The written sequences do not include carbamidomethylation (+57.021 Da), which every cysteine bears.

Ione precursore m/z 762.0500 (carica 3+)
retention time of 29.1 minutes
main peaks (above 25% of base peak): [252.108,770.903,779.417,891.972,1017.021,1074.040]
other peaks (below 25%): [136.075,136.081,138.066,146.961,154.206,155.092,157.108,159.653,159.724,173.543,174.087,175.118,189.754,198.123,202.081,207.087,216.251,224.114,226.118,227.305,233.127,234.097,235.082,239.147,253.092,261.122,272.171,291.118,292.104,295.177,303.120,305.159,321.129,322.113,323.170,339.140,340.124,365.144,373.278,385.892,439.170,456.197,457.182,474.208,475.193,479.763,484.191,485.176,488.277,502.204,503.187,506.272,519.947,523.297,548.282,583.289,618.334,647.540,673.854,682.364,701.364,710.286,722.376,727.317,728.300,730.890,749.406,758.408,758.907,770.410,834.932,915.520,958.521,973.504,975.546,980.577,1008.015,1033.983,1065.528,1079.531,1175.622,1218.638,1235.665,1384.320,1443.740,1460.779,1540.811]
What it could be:
- HNSYPQPPQPYPAQRPPGPR | 0.99
Elemental formula: C103H150N32O28; Calculated monoisotopic mass: 2283.1297 Da; Mass error: -0.7 ppm; Share of listed intensity explained: 84%; Cleavages seen: 12 of 19; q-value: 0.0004; Species: Homo sapiens; Residues the ladder does not order: P5-Q6, P10-Y11, P12-R15, P16-G18
What each peak is: imm. Y = 136.08, y1-H2O = 157.11, internal-NS-CO = 174.09, y1 = 175.12, internal-PQ-CO = 198.12, internal-NS = 202.08, a2 = 224.11, internal-PQ = 226.12, internal-YP-CO = 233.13, b2-H2O = 234.10, b2-NH3 = 235.08, b2 = 252.11, internal-YP = 261.12, y2 = 272.17, b3-H2O = 321.13, b3-NH3 = 322.11, internal-PQP = 323.17, b3 = 339.14, internal-NSY = 365.14, a4 = 474.21, y9-NH3++ = 479.76, b4-H2O = 484.19, b4-NH3 = 485.18, y9++ = 488.28, b4 = 502.20, y5-NH3 = 506.27, y5 = 523.30, internal-PQPPQ = 548.28, internal-PPQPY = 583.29, y11++ = 618.33, y12-NH3++ = 673.85, y12++ = 682.36, b6-NH3 = 710.29, y13-NH3++ = 722.38, b6 = 727.32, y13++ = 730.89, y14-NH3++ = 770.90, y14++ = 779.42, y15-NH3++ = 834.93, y16++ = 891.97, y9-NH3 = 958.52, y17++ = 973.50, y9 = 975.55, y18-H2O++ = 1008.02, y18++ = 1017.02, y19-NH3++ = 1065.53, y19++ = 1074.04, y11-NH3 = 1218.64, y11 = 1235.67, y13-NH3 = 1443.74, y13 = 1460.78, y14-NH3 = 1540.81

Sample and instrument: Digestion of the proteins employed trypsin. The instrument in this experiment was Orbitrap Fusion.